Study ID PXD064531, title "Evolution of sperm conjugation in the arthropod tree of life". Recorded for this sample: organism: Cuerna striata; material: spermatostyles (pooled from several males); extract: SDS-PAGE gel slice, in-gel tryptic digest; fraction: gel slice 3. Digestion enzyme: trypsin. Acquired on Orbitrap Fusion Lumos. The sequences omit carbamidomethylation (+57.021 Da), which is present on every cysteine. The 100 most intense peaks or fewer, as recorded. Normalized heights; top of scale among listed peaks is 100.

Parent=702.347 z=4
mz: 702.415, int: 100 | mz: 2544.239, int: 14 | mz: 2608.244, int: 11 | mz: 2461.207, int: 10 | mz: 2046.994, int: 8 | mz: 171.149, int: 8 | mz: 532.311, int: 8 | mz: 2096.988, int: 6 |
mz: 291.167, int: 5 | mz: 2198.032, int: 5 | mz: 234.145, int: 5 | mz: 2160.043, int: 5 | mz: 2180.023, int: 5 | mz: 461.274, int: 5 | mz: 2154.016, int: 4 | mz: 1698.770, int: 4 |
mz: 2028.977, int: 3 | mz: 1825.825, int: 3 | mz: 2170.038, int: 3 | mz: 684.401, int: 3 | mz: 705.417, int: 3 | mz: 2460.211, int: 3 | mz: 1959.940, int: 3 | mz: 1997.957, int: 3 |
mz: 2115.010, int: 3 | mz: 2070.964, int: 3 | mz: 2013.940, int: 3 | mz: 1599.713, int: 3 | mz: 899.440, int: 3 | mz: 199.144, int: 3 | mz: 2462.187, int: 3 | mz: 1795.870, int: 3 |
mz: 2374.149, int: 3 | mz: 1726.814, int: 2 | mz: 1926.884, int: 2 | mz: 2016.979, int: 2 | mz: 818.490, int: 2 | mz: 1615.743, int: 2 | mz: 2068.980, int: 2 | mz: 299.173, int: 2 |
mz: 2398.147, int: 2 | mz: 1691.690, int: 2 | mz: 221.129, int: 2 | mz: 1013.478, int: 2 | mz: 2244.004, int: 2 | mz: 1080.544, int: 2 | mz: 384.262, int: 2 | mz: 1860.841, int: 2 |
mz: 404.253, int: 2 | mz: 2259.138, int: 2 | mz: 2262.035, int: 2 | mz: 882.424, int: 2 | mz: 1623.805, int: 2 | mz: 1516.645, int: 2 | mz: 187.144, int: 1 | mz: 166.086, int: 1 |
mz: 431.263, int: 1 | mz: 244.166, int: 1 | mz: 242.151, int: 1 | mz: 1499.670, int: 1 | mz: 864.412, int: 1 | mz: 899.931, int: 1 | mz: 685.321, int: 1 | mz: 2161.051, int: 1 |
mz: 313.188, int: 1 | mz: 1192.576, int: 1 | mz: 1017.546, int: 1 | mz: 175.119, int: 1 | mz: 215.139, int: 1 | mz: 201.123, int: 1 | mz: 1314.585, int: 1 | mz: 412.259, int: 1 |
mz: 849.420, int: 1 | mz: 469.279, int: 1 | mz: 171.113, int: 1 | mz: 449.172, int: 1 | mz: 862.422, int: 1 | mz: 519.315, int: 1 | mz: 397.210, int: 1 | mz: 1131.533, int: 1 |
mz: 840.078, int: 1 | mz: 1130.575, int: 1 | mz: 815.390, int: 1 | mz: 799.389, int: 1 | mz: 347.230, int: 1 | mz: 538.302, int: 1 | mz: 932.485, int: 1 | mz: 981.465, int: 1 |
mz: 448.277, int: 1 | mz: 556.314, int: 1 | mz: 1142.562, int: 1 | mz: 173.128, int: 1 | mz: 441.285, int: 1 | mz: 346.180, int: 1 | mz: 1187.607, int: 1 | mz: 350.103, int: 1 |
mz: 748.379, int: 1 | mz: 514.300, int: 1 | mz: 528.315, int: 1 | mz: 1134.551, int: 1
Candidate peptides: no peptide assigned
Precursor neutral mass: 2805.359 Da